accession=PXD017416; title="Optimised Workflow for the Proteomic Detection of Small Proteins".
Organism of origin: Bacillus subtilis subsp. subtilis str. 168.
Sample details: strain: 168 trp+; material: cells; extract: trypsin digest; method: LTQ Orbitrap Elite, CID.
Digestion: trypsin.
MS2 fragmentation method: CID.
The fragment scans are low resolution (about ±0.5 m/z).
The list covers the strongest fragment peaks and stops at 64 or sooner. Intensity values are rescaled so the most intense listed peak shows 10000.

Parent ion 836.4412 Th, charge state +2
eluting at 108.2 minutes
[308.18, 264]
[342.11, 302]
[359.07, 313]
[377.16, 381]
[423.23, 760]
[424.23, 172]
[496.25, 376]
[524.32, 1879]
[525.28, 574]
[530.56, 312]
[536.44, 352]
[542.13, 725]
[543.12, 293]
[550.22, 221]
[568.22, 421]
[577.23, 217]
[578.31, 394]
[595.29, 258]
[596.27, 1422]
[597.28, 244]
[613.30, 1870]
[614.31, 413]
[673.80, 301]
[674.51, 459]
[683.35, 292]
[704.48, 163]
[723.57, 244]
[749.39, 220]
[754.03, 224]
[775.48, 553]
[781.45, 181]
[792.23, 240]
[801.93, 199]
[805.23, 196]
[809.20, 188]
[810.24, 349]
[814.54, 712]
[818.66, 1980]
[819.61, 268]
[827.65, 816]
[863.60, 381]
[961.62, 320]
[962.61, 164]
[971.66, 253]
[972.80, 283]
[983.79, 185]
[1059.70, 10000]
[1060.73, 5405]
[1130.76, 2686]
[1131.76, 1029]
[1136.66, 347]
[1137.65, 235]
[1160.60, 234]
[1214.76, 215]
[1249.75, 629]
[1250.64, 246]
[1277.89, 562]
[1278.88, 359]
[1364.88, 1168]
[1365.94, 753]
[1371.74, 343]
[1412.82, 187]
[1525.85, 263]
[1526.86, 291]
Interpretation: (cam)-YSSFAPVNNVIYIK
Match confidence: fair
Observed mass: 1670.868 Da
Peaks accounted for: 308.18 (b2+); 377.16 (b3-H2O+); 423.23 (y3+); 424.23 (y3+ M+1); 524.32 (b4-H2O+); 530.56 (y9++); 536.44 (y4+); 595.29 (b5-H2O+); 596.27 (b5-NH3+); 597.28 (b5-NH3+ M+1); 613.30 (b5+); 614.31 (b5+ M+1); 827.65 (precursor-H2O++); 863.60 (y7+); 1059.70 (y9+); 1060.73 (y9+ M+1); 1130.76 (y10+); 1131.76 (y10+ M+1); 1136.66 (b10+); 1137.65 (b10+ M+1); 1249.75 (b11+); 1250.64 (b11+ M+1); 1277.89 (y11+); 1278.88 (y11+ M+1); 1364.88 (y12+); 1365.94 (y12+ M+1); 1412.82 (b12+); 1525.85 (b13+); 1526.86 (b13+ M+1)